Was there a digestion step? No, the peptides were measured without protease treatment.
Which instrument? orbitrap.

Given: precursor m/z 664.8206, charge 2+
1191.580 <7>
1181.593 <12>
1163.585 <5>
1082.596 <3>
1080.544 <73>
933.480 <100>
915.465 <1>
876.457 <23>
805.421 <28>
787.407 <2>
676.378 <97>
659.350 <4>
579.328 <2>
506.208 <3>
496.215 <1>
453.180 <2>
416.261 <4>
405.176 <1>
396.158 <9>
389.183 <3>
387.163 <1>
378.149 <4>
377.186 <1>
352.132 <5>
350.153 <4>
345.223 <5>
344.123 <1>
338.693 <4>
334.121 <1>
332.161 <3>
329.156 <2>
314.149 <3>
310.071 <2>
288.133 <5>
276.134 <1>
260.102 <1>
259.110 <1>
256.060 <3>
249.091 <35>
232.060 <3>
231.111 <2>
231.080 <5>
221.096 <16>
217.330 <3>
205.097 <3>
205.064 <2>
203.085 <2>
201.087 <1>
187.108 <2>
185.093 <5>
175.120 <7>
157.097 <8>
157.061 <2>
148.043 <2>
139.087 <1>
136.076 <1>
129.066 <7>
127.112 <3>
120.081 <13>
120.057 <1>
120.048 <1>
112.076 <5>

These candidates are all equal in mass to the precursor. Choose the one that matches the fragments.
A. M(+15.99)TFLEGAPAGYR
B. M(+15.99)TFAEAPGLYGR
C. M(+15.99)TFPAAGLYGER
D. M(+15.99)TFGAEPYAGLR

Answer: D (M(+15.99)TFGAEPYAGLR). Matching b and y ions: 6 for A, 6 for B, 6 for C and 14 for D.

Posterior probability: 0.99
Assignments: 120.048 (a(1)); 120.081 (immonium F); 129.066 (int GA); 136.076 (immonium Y); 175.120 (y(1)); 185.093 (b(2)-CH4SO); 201.087 (int AE); 205.097 (int FG); 221.096 (a(2)); 231.080 (b(2)-H2O); 249.091 (b(2)); 276.134 (int FGA); 332.161 (b(3)-CH4SO); 338.693 (y(6)^2); 345.223 (y(3)); 378.149 (b(3)-H2O); 389.183 (b(4)-CH4SO); 396.158 (b(3)); 405.176 (int FGAE); 416.261 (y(4)); 453.180 (b(4)); 506.208 (b(5)-H2O); 579.328 (y(5)); 659.350 (y(6)-NH3); 676.378 (y(6)); 787.407 (y(7)-H2O); 805.421 (y(7)); 876.457 (y(8)); 915.465 (y(9)-H2O); 933.480 (y(9)); 1080.544 (y(10)); 1163.585 (y(11)-H2O); 1181.593 (y(11))